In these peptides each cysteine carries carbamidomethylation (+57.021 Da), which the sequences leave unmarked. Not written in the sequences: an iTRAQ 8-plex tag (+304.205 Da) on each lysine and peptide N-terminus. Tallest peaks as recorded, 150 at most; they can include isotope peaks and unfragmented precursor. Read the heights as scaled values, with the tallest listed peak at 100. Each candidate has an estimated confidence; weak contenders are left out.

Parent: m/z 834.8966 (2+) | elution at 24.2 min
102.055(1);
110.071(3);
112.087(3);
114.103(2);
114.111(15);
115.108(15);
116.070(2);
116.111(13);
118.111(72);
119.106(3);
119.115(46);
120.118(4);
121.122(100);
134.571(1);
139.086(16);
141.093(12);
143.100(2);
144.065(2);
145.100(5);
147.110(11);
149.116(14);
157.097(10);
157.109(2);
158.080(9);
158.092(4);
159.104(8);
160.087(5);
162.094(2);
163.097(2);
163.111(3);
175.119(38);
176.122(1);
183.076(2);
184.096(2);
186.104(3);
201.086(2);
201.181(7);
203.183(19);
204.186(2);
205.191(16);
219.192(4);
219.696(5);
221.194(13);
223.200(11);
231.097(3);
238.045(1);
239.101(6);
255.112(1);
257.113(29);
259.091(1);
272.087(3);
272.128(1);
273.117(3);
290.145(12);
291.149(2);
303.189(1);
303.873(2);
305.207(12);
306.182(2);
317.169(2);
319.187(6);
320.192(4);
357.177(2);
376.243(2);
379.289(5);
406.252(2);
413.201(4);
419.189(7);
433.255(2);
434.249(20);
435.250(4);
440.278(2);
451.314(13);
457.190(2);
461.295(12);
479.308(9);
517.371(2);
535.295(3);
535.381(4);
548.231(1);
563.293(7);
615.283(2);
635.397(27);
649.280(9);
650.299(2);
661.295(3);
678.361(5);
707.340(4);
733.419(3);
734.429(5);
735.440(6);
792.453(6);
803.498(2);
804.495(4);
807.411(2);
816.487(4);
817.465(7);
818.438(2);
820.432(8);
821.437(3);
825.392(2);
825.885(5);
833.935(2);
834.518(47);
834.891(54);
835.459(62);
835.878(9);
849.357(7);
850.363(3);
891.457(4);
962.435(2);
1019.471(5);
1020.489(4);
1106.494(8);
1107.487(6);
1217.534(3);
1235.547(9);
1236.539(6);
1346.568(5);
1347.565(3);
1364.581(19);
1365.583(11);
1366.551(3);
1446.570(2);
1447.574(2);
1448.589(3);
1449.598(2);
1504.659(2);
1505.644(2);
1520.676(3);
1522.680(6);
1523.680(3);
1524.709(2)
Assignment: EESGLAETEEDR
Assignment confidence: confident, 99%
Alternative assignments: none in contention
Elemental formula: C60[13C]7H109N18[15N]O30
Bond coverage: 11 of 11
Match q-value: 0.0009
Protein match: Sphingomyelin phosphodiesterase (C7M84_010763, A0A423T323)
Position in protein: 223-234
Species: Penaeus vannamei
Precursor neutral mass: 1667.779 Da
Order taken from the database: none
Ions assigned: immonium E 102.055, immonium R-NH3 112.087, reporter ion 114.103, reporter ion 114.111, reporter ion 115.108, reporter ion 116.111, reporter ion 118.111, reporter ion 119.106, reporter ion 119.115, reporter ion 120.118, reporter ion 121.122, y(1)-H2O 157.109, y(1)-NH3 158.092, y(1) 175.119, y(1) M+1 176.122, y(2)-NH3 273.117, y(2) 290.145, y(2) M+1 291.149, a(1) 406.252, y(3) 419.189, b(1) 434.249, b(1) M+1 435.250, a(2) 535.295, y(4) 548.231, b(2) 563.293, y(5) 649.280, b(4) 707.340, b(5) 820.432, b(5) M+1 821.437, parent-H2O++ 825.885, parent++ 834.891, y(7) 849.357, y(7) M+1 850.363, b(6) 891.457, y(8) 962.435, y(9) 1019.471, y(10) 1106.494, y(11)-H2O 1217.534, y(11) 1235.547

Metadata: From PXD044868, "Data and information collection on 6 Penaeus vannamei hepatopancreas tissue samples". The origin of the sample is Penaeus vannamei. Conditions of this sample: material: hepatopancreas; treatment: white spot syndrome virus infection; time: 12 h post infection. Peptides were generated by digestion with trypsin. Measured on Q Exactive HF.